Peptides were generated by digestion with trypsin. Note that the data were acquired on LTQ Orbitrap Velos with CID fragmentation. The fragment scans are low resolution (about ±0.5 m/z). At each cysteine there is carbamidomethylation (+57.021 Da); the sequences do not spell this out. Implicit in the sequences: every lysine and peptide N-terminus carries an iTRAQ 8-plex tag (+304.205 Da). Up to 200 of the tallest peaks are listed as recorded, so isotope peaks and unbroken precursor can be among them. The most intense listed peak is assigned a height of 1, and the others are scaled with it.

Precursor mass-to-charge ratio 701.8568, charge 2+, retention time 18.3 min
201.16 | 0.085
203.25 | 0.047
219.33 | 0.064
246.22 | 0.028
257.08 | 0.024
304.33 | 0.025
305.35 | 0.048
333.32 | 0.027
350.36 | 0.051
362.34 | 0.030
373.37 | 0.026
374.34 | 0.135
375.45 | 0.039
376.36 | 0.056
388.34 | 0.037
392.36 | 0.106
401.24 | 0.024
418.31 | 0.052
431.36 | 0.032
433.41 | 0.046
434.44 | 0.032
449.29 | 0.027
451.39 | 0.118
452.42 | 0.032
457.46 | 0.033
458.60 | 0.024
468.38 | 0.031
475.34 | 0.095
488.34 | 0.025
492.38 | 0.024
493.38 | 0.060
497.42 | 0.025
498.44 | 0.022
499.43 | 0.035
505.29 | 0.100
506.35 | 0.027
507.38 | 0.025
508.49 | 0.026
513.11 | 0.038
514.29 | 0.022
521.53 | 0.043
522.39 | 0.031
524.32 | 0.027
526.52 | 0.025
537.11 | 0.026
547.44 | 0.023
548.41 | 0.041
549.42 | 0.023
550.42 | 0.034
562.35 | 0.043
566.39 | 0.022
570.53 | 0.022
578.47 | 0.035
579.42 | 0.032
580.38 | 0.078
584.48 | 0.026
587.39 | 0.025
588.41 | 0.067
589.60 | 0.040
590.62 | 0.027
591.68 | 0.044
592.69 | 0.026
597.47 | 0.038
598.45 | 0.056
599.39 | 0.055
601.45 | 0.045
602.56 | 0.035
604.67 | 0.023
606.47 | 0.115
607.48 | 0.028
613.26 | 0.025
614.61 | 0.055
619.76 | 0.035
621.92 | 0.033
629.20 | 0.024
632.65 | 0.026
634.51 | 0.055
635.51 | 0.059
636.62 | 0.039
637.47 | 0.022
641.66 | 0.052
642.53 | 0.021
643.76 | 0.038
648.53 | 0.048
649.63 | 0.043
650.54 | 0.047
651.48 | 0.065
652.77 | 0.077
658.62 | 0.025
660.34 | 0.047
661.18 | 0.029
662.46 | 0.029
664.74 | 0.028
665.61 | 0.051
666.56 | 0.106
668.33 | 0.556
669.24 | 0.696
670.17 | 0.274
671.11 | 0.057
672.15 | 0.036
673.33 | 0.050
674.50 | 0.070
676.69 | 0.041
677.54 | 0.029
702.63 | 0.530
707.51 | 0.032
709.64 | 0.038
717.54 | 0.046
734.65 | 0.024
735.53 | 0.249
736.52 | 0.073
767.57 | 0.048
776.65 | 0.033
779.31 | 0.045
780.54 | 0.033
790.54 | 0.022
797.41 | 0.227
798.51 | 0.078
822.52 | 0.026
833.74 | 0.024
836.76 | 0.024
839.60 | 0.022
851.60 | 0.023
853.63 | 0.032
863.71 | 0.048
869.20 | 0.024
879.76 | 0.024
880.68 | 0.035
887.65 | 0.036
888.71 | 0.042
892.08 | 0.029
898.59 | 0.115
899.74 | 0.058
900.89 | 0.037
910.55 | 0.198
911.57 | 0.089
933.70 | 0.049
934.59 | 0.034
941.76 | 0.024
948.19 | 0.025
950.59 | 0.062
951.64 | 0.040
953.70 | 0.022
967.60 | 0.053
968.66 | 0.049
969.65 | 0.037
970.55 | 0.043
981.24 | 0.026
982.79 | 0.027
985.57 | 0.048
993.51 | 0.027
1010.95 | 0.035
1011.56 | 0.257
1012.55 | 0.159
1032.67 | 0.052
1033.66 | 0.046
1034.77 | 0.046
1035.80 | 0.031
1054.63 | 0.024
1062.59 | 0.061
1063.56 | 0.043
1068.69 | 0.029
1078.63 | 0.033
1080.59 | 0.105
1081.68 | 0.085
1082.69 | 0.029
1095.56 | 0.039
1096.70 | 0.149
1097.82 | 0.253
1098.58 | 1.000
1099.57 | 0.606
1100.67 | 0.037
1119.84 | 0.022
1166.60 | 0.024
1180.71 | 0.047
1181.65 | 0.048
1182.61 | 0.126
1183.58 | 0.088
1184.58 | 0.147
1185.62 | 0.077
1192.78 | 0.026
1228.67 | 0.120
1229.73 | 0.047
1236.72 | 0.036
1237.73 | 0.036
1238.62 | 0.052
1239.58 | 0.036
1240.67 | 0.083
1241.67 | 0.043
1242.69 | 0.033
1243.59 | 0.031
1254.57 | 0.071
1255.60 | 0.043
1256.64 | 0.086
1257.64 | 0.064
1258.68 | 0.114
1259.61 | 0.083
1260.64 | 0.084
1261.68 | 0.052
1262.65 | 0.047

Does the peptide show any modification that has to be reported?
No, there is none to report.

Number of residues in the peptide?
Its length is 9 residues.

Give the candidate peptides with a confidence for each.
STLEYSNER [confident]

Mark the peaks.
m/z 668.33: y5
m/z 1011.56: y8
m/z 735.53: b4
m/z 797.41: y6
m/z 910.55: y7
m/z 1012.55: y8 iso1
m/z 1228.67: b8
m/z 606.47: b3
m/z 898.59: b5
m/z 392.36: b1
m/z 505.29: y4
m/z 475.34: b2-H2O
m/z 911.57: y7 iso1
m/z 798.51: y6 iso1
m/z 736.52: b4 iso1
m/z 588.41: b3-H2O
m/z 493.38: b2
m/z 899.74: b5 iso1
m/z 967.60: b6-H2O
m/z 418.31: y3
m/z 985.57: b6
m/z 1229.73: b8 iso1
m/z 578.47: a3
m/z 607.48: b3 iso1
m/z 993.51: y8-H2O
m/z 304.33: y2

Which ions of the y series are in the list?
y2, y3, y4, y5, y6, y7 and y8.

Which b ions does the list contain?
b1, b2, b3, b4, b5, b6 and b8.

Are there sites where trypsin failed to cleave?
None were missed.